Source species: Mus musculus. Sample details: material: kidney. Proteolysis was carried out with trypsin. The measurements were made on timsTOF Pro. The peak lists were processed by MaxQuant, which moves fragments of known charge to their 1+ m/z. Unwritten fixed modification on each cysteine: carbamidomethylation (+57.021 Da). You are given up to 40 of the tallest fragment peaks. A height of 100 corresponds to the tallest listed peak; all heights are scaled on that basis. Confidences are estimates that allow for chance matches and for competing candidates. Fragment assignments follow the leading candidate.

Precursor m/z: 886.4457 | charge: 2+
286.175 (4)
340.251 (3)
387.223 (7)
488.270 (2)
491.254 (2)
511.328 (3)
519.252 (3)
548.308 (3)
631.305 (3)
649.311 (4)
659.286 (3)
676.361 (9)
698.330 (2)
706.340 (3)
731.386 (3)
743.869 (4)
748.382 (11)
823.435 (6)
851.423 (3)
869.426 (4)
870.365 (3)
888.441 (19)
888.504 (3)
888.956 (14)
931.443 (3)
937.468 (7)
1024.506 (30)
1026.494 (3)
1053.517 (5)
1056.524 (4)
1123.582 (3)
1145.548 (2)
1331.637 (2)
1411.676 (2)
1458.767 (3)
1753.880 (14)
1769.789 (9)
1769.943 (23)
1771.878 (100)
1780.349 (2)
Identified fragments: 548.308 = y5 | 676.361 = y6 +Q | 823.435 = y7 +F | 937.468 = y8 +N | 1024.506 = y9 +S | 1123.582 = y10 +V | 743.869 = y13++ +TFD | 286.175 = b2 +AK[hydroxyisobutyryl] | 387.223 = b3 +T | 649.311 = b5 +FD | 748.382 = b6 +V | 631.305 = b5-H2O | 931.443 = b8-H2O | 1771.878 = p
Candidate: AK[hydroxyisobutyryl]TFDVSNFQNSSIK, probability 90%
PTMs: hydroxyisobutyrylation on K2
Theoretical neutral mass: 1770.8788 Da
Precursor mass error: -1.1 ppm
Matched intensity: 58%
Cleavages seen: 8 of 14
Protein: Angiotensin-converting enzyme (Ace, P09470)
Position in protein: 709-723
Species: Mus musculus
Order taken from the database: A1-K2, F4-D5, N11-K15